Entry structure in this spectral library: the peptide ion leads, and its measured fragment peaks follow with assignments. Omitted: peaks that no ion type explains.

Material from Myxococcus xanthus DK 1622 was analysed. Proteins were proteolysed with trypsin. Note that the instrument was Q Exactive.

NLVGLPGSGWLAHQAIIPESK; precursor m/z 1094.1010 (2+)
460.2405 100 = y4
1690.8925 62 = y16
384.2246 50 = b4
228.1346 39 = b2
200.1395 35 = a2
845.9500 28 = y16(2+)
234.1449 27 = y2
327.2028 24 = b3
1727.9666 21 = b17
573.3259 17 = y5
497.3095 12 = b5
469.3147 12 = a5
1614.8867 11 = b16
1861.0016 11 = y18
367.1970 9 = b4-17
395.2650 9 = int(AIIP)
1022.5663 9 = y9
1501.8003 9 = b15
757.4445 8 = y7
314.1342 7 = int(PES)
480.2814 6 = b5-17
356.2298 6 = a4
1593.8330 6 = y15
981.0377 4 = y19(2+)+i
885.5035 4 = y8
1430.7520 4 = b14
227.1028 4 = int(PE)
1449.7749 4 = y13
1206.6713 4 = y11
931.5054 2 = y18(2+)+i
980.5289 2 = y19(2+)
442.2295 2 = y4-18
1302.7130 2 = b13
309.1926 2 = b3-18
199.1085 2 = int(PE-28)
270.1807 2 = int(LVG)
216.1335 2 = y2-18
1165.6289 2 = b12
598.2952 2 = int(PGSGWL)
931.0036 2 = y18(2+)
Match confidence: 0.99

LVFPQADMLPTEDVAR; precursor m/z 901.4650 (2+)
787.3932 100 = y7
226.1189 46 = int(PQ)
1217.5774 44 = y11
721.8494 41 = y13(2+)
1442.6898 39 = y13
213.1597 38 = b2
1031.5120 29 = y9
175.1191 29 = y1
185.1653 28 = a2
1146.5393 28 = y10
412.1799 27 = int(PQAD)
795.3851 23 = y14(2+)
297.1547 17 = int(PQA)
1345.6506 15 = y12
656.3057 8 = int(PQADML)
543.2245 8 = int(PQADM)
246.1565 8 = y2
713.3367 7 = y13-17(2+)
198.1237 7 = int(PQ-28)
345.2243 6 = y3
460.2474 6 = y4
360.2292 6 = b3
Match confidence: 0.99

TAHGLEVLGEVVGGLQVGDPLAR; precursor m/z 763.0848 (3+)
456.2928 100 = y4
628.3409 44 = y6
1007.5196 40 = b10
1082.5969 38 = y11
1106.5789 26 = b11
727.4075 25 = y7
175.1193 25 = y1
855.4700 25 = y8
242.1503 18 = int(LQ)
708.3656 17 = b7
1025.5717 17 = y10
821.4509 17 = b8
1181.6593 14 = y12
609.2991 13 = b6
171.1126 11 = int(GL)
1319.6866 11 = b14
187.0714 11 = int(GE)
878.4692 9 = b9
228.1347 9 = int(QV)
213.1604 9 = int(VL)
201.1234 5 = int(EV-28)
1205.6676 5 = b12
838.4481 5 = y8-17
1088.5702 5 = b11-18
300.1543 5 = int(GLE)
504.2622 4 = b10(2+)
229.1193 4 = int(EV)
356.1939 4 = int(GGLQ)
837.4557 4 = y8-18
183.1491 4 = int(PL-28)
185.1654 4 = int(VL-28)
439.2646 4 = y4-17
1262.6885 4 = b13
299.1725 4 = int(GLQ)
211.1436 4 = int(PL)
611.3162 4 = y6-17
571.3172 4 = y5
199.1436 4 = int(VV)
200.1389 4 = int(QV-28)
690.3449 3 = b7-18
214.1184 3 = int(VGG)
282.1809 3 = int(PLA)
157.0970 3 = int(VG)
428.2412 3 = y8(2+)
159.0765 3 = int(GE-28)
246.1562 3 = y2
Match confidence: 0.99

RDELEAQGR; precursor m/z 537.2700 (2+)
528.7575 100 = precursor-17(2+)
175.1191 50 = y1
643.3033 38 = b5
112.0873 34 = imm(R-17)
158.0926 32 = y1-17
431.2360 29 = y4
917.4318 28 = y8
802.4017 25 = y7
101.0715 24 = imm(Q)
272.1350 23 = b2
714.3417 21 = b6
215.1138 19 = y2-17
673.3615 18 = y6
157.1082 17 = y1-18
842.4014 15 = b7
84.0451 14 = imm(E-18)
401.1776 13 = b3
899.4196 13 = b8
86.0973 12 = imm(L/I)
528.2650 11 = precursor-18(2+)
514.2626 11 = b4
626.2847 10 = b5-17
255.1094 10 = b2-17
686.3471 9 = a6
560.2811 8 = y5
102.0555 5 = imm(E)
814.4070 5 = a7
615.3121 4 = a5
232.1409 4 = y2
200.1031 4 = int(AQ)
871.4256 4 = a8
373.1821 3 = a3
384.1496 3 = b3-17
414.2086 3 = y4-17
360.1991 3 = y3
257.1241 3 = int(AQG)
186.0870 2 = int(QG)
172.1077 2 = int(AQ-28)
Match confidence: 0.99